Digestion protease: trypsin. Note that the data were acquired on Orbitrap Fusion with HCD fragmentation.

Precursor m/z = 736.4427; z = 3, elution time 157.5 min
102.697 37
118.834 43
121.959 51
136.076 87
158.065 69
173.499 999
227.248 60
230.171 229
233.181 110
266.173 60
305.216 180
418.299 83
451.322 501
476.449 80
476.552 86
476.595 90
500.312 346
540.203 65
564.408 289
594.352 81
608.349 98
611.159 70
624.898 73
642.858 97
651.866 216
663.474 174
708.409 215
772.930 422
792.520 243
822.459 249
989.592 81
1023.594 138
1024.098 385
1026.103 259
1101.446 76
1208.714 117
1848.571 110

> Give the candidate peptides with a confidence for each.
[TMTpro]-K[TMTpro]FDSESLEVLK[TMTpro] [confident]

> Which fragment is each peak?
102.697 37 ?
118.834 43 ?
121.959 51 ?
136.076 87 ?
158.065 69 ?
173.499 999 ?
227.248 60 ?
230.171 229 ?
233.181 110 ?
266.173 60 ?
305.216 180 cleaved tag
418.299 83 ?
451.322 501 y1
476.449 80 ?
476.552 86 ?
476.595 90 ?
500.312 346 b3++
540.203 65 ?
564.408 289 y2
594.352 81 ?
608.349 98 b5++
611.159 70 ?
624.898 73 ?
642.858 97 b6-H2O++
651.866 216 b6++
663.474 174 y3
708.409 215 b7++
772.930 422 b8++
792.520 243 y4
822.459 249 b9++
989.592 81 ?
1023.594 138 ?
1024.098 385 ?
1026.103 259 ?
1101.446 76 ?
1208.714 117 y8
1848.571 110 ?

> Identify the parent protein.
Probable ATP-dependent RNA helicase DDX52 (Ddx52, Q8K301), residues 34 to 44.